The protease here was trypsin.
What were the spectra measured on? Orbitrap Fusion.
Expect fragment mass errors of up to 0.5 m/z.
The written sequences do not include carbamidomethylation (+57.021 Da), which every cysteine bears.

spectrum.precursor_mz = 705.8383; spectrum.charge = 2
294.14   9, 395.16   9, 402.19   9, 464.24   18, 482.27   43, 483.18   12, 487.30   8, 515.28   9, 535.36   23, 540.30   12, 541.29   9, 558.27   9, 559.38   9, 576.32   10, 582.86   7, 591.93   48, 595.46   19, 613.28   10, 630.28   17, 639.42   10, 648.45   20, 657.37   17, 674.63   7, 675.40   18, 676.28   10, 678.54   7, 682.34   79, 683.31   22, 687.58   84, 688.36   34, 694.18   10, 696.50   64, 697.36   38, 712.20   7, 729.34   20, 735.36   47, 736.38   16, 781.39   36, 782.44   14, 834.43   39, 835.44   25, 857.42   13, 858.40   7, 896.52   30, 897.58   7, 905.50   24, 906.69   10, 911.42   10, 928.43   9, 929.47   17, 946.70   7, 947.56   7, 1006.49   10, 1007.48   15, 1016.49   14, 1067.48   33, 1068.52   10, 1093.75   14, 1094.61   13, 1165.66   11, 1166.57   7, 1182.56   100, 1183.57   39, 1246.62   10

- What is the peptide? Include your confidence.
  DIDGNDVSLSTFK, firm

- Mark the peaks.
  294.14 (y2), 395.16 (y3), 482.27 (y4), 595.46 (y5), 682.34 (y6), 781.39 (y7), 896.52 (y8), 1067.48 (y10), 1182.56 (y11), 591.93 (y11(2+)), 648.45 (y12(2+)), 515.28 (b5), 630.28 (b6), 729.34 (b7), 929.47 (b9), 1016.49 (b10), 464.24 (y4-H2O), 582.86 (y11-H2O(2+)), 613.28 (b6-NH3), 712.20 (b7-NH3), 911.42 (b9-H2O), 1246.62 (b12-H2O), 487.30 (a5), 696.50 (parent-H2O(2+)), 483.18 (y4+i), 683.31 (y6+i), 782.44 (y7+i), 897.58 (y8+i), 1068.52 (y10+i), 1183.57 (y11+i)

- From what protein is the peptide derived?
  Glutathione peroxidase (KP509_32G038600, A0A8T2QUQ0), residues 80 to 92.

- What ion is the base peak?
  m/z 1182.56 is identified as y11, representing the last 11 residues (DGNDVSLSTFK), charge 1+.

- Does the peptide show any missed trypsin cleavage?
  Count: 0.

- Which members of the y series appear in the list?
  y2, y3, y4, y5, y6, y7, y8, y10, y11 and y12.